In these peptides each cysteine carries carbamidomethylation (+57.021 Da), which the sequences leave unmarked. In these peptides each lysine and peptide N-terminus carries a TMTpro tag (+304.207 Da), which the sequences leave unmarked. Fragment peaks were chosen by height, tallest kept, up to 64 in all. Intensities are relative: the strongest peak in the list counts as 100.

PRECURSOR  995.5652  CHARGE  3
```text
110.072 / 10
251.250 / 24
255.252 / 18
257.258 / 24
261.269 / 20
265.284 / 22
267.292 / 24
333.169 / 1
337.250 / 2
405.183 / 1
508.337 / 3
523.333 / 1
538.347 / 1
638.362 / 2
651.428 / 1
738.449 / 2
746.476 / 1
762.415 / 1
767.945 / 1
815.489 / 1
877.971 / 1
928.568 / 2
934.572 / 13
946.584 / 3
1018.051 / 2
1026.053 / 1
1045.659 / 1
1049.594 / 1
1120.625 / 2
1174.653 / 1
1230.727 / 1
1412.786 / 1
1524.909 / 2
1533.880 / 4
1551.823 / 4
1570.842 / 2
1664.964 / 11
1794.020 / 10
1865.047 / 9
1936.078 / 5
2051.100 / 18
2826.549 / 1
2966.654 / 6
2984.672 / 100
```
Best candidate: NITLSLVANPSHLEAADPVVMGK
Reliability: 99%
Modifications: only the fixed ones; Molecular formula: C120[13C]14H224N30[15N]4O39S; Calculated monoisotopic mass: 2983.6662 Da; Matched intensity: 57%; Bond coverage: 12 of 22; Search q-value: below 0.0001; Measured neutral mass: 2983.674 Da
Fragment matches:
```text
110.072 / 10 = Imm-H
251.250 / 24 = none
255.252 / 18 = none
257.258 / 24 = none
261.269 / 20 = none
265.284 / 22 = none
267.292 / 24 = none
333.169 / 1 = none
337.250 / 2 = none
405.183 / 1 = none
508.337 / 3 = y2
523.333 / 1 = none
538.347 / 1 = none
638.362 / 2 = none
651.428 / 1 = none
738.449 / 2 = y4
746.476 / 1 = b4
762.415 / 1 = none
767.945 / 1 = b12-17^2
815.489 / 1 = b5-18
877.971 / 1 = y14^2
928.568 / 2 = b6-18
934.572 / 13 = y6
946.584 / 3 = b6
1018.051 / 2 = none
1026.053 / 1 = b17^2
1045.659 / 1 = b7
1049.594 / 1 = y7
1120.625 / 2 = y8
1174.653 / 1 = y9-17
1230.727 / 1 = b9
1412.786 / 1 = none
1524.909 / 2 = none
1533.880 / 4 = b12-18
1551.823 / 4 = none
1570.842 / 2 = y12
1664.964 / 11 = b13
1794.020 / 10 = b14
1865.047 / 9 = b15
1936.078 / 5 = b16
2051.100 / 18 = b17
2826.549 / 1 = none
2966.654 / 6 = none
2984.672 / 100 = precursor
```

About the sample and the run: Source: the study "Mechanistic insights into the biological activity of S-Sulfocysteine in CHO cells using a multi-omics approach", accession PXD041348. Source organism: Cricetulus griseus. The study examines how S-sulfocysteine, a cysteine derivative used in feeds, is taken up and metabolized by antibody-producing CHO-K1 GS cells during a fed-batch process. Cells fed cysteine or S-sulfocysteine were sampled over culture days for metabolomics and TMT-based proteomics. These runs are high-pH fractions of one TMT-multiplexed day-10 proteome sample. Sample details: run type: fraction series; strain: CHO-K1 GS; material: cells; extract: tryptic peptides, high pH reversed-phase fraction; fraction: fraction 3. Digested with trypsin. Note that the instrument was timsTOF Pro.